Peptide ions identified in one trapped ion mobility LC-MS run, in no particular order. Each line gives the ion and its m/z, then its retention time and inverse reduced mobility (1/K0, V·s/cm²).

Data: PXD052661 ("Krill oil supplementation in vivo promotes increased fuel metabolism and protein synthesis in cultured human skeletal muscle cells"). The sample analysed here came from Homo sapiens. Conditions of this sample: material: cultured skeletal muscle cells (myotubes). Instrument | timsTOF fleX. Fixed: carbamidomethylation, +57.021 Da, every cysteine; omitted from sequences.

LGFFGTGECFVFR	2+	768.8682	48.3	0.925
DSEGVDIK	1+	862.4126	11.0	1.219
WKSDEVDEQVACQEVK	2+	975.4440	17.7	1.017
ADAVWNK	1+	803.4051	10.8	1.191
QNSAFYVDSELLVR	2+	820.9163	37.2	0.973
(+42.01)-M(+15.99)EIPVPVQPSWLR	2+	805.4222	51.8	0.937
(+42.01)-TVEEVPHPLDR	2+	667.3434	31.9	0.889
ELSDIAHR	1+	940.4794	10.1	1.274
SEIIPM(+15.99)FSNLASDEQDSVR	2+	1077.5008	37.3	1.100
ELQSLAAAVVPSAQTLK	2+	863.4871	37.2	1.003
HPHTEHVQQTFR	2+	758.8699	2.6	0.958
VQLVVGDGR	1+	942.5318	17.3	1.273
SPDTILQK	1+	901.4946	13.5	1.265
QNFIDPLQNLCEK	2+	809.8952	37.2	0.971
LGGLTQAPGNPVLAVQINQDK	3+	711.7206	35.9	0.901
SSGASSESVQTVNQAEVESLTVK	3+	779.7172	27.5	0.917
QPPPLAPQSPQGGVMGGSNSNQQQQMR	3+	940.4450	23.1	1.045
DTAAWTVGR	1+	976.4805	18.2	1.270
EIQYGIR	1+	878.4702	15.1	1.225
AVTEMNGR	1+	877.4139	7.4	1.228
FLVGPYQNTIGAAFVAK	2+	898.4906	43.1	1.023
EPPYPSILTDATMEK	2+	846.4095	35.8	0.990
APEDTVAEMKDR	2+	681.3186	12.2	0.897
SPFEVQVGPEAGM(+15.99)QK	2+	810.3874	24.6	0.961
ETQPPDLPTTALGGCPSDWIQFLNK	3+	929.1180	55.6	0.924
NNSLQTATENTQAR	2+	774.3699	10.2	0.930
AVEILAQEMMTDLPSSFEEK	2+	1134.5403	51.7	1.146
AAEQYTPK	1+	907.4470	7.7	1.269
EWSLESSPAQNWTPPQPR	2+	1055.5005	35.1	1.067
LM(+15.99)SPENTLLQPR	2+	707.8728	24.2	0.925
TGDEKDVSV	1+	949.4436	9.4	1.258
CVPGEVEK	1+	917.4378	9.5	1.259
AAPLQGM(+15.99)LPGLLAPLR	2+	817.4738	46.0	1.013
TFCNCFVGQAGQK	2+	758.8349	19.6	0.933
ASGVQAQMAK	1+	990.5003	8.2	1.273
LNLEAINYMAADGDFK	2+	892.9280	42.2	1.016
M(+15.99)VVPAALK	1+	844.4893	16.1	1.223
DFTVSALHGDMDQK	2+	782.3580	24.4	0.939
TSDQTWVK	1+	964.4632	11.1	1.272
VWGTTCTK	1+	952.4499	10.0	1.273
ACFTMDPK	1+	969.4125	15.5	1.273
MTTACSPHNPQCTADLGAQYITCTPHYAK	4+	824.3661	24.3	0.919
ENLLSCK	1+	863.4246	12.7	1.236
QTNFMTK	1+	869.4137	10.2	1.234
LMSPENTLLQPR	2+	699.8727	28.3	0.929
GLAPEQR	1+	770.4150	7.8	1.156
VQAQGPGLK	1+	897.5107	9.0	1.263
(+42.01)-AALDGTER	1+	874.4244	13.3	1.241
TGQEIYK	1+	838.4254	8.2	1.213
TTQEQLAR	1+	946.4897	7.4	1.266
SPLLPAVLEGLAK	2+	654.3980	48.6	0.876
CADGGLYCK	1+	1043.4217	9.4	1.275
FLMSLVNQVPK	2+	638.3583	36.7	0.869
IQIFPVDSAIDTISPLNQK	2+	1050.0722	51.5	1.117
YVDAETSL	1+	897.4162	21.6	1.251
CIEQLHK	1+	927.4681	7.8	1.262
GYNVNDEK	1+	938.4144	7.5	1.265
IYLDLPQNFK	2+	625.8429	35.8	0.880
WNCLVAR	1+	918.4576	17.3	1.266
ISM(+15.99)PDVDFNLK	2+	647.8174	28.7	0.862
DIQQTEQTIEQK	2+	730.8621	17.2	0.925
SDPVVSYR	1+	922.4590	12.5	1.263
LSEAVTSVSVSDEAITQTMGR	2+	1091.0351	33.4	1.117
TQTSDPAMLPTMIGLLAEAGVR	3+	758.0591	59.7	0.936
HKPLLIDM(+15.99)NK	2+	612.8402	8.9	0.853
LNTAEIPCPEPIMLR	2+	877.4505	37.9	0.988
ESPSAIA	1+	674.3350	12.6	1.075
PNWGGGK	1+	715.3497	7.4	1.081